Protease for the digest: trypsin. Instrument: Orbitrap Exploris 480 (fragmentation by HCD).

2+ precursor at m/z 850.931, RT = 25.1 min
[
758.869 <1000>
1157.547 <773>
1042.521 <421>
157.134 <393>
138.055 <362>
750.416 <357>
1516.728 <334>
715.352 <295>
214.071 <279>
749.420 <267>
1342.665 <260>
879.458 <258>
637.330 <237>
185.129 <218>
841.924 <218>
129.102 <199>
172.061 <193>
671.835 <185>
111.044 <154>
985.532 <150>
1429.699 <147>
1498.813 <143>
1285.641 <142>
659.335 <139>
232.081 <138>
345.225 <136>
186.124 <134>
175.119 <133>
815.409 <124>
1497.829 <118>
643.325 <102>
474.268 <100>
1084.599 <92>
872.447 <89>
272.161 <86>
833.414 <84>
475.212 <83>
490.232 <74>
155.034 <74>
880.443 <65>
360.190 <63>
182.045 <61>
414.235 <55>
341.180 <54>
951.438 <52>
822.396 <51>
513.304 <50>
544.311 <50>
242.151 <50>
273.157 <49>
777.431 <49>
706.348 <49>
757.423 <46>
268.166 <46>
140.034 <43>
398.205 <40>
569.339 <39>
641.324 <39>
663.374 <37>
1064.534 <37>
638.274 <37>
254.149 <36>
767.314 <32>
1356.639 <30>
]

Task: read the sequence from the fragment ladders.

The precursor's neutral mass is 1699.847 Da, given m/z 850.931 and charge 2+.

y series, read from the C-terminus, beginning at water plus a proton (19.018):
y1 175.119: +156.101 = R
y3 345.225: +170.106 = a gap (could be A + V, or G + L/I, in either order)
y4 474.268: +129.043 = E
y5 637.330: +163.062 = Y
y6 750.416: +113.086 = L/I
y7 879.458: +129.042 = E
y8 1042.521: +163.063 = Y
y9 1157.547: +115.026 = D
y10 1285.641: +128.094 = K
y11 1342.665: +57.024 = G
y12 1429.699: +87.034 = S
y13 1516.728: +87.029 = S
Step from the final y ion to the whole peptide (MH+): 184.13 = a gap (could be A + L/I, in either order)

The b ladder begins at 1.007 (a proton) and is read from the N-terminus:
b2 185.129: +184.122 = a gap (could be A + L/I, in either order)
b3 272.161: +87.032 = S
b? 544.311: +272.150 = a stretch that the mass alone does not identify
b? 659.335: +115.024 = D
b? 822.396: +163.061 = Y
b? 951.438: +129.042 = E
b? 1064.534: +113.096 = L/I
b? 1356.639: +292.105 = a gap (could be E + Y, in either order)
End of the b ladder to MH+ - H2O: 326.21 = a stretch that the mass alone does not identify

Partial sequence: [184.122 Da]SSGKDYELYE[170.106 Da]R. L stands for leucine or isoleucine, which have the same mass.

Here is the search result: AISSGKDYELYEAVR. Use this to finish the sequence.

Gap 184.122 -> AI (184.121)
Gap 170.106 -> AV (170.106)
Peptide mass: 1699.842 Da (calculated).

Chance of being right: 99%
Labelled peaks: 157.134 = a(2), 175.119 = y(1), 185.129 = b(2), 186.124 = GK internal, 254.149 = b(3)-H2O, 272.161 = b(3), 273.157 = SGK internal, 341.180 = b(4)-H2O, 345.225 = y(3), 360.190 = SSGK internal, 398.205 = b(5)-H2O, 474.268 = y(4), 544.311 = b(6), 637.330 = y(5), 641.324 = b(7)-H2O, 643.325 = y(10)^2, 659.335 = b(7), 671.835 = y(11)^2, 706.348 = y(12)-H2O^2, 715.352 = y(12)^2, 750.416 = y(6), 758.869 = y(13)^2, 815.409 = y(14)^2, 822.396 = b(8), 841.924 = precursor-H2O^2, 879.458 = y(7), 951.438 = b(9), 1042.521 = y(8), 1064.534 = b(10), 1157.547 = y(9), 1285.641 = y(10), 1342.665 = y(11), 1356.639 = b(12), 1429.699 = y(12), 1516.728 = y(13)